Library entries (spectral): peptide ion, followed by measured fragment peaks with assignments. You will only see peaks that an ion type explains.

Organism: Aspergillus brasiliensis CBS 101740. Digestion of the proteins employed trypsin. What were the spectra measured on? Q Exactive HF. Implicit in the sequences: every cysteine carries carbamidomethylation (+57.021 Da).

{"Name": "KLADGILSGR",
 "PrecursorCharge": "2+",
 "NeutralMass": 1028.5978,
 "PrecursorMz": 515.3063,
 "mz": [84.081, 86.097, 101.108, 175.119, 242.188, 432.255, 602.360, 717.385, 788.423, 901.505],
 "intensity": [1.000, 0.363, 0.126, 0.241, 0.089, 0.095, 0.347, 0.150, 0.745, 0.340],
 "ann": ["immonium K-NH3", "immonium L/I", "a1", "y1", "b2", "y4", "y6", "y7", "y8", "y9"]}
Certainty: very strong, 99%

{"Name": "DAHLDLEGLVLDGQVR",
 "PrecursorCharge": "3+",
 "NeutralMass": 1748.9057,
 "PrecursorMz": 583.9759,
 "mz": [175.119, 324.130, 437.215, 459.266, 552.242, 574.295, 637.329, 665.320, 687.376, 786.439, 794.372, 851.386, 936.472, 964.466, 1063.531],
 "intensity": [0.183, 0.257, 0.110, 0.813, 0.319, 0.862, 0.073, 0.242, 1.000, 0.374, 0.126, 0.833, 0.152, 0.409, 0.141],
 "ann": ["y1", "b3", "b4", "y4", "b5", "y5", "b12-H2O(2+)", "b6", "y6", "y7", "b7", "b8", "a9", "b9", "b10"]}
Certainty: very strong, 99%